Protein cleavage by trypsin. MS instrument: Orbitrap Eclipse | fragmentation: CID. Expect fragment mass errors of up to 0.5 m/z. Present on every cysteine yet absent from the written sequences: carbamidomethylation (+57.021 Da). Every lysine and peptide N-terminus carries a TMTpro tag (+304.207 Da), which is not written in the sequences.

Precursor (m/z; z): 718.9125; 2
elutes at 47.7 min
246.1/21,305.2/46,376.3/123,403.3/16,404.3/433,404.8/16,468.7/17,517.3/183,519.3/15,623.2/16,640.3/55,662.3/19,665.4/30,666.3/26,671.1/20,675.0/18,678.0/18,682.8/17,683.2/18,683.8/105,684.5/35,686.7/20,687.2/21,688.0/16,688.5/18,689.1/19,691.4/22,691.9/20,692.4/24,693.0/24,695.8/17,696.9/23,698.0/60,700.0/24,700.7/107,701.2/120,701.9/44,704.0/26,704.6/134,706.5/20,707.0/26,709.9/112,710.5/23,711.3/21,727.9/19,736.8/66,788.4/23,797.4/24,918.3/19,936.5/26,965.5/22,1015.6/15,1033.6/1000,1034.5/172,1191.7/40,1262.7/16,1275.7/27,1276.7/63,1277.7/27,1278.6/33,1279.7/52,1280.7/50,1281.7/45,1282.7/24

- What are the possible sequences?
  VPPQAPAPEAR [0.99]

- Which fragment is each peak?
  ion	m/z
y2+	246.1
y6+	640.3
y9+	936.5
y10+	1033.6
y10++	517.3
b1+	404.3
b5+	797.4
b7+	965.5
b9+	1191.7
b10+	1262.7
a1+	376.3
prec-H2O++	709.9
y10+ M+1	1034.5

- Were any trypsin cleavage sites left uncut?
  Count: 0.